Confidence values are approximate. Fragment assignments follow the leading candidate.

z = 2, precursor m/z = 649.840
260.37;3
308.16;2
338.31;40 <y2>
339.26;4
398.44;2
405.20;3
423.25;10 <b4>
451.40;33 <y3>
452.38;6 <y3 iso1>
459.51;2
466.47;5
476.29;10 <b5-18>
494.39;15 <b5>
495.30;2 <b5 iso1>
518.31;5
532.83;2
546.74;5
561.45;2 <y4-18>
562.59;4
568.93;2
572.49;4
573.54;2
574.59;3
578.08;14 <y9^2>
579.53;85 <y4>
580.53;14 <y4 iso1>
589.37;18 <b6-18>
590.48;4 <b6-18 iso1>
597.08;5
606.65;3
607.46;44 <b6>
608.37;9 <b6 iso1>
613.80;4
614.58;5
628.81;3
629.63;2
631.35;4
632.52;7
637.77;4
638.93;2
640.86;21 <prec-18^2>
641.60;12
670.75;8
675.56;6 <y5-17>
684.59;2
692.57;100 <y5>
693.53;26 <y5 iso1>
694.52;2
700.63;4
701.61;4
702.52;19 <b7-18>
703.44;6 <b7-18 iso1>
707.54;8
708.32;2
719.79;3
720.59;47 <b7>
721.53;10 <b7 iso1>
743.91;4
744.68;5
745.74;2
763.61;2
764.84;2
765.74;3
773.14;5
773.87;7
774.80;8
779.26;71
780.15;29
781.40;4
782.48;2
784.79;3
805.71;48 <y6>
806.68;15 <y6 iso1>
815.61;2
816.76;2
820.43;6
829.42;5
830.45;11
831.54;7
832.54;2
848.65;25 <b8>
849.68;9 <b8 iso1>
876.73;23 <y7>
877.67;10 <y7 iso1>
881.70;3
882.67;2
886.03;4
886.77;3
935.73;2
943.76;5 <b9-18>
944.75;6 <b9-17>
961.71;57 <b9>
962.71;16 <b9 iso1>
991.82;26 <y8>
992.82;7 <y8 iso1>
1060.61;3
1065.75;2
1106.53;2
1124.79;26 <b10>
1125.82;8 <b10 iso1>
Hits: {"SGYDALLQIYR": "99%"}
Elemental formula: C59H91N15O18 | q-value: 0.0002 | Neutral mass: 1297.665 Da | Residues the ladder does not order: S1-G2

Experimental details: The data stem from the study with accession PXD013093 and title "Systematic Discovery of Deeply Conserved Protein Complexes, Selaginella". Sample species: Selaginella moellendorffii. Digestion enzyme: trypsin. The mass spectrometer used for acquisition was Orbitrap Fusion Lumos. Fragment tolerance: 0.5 m/z.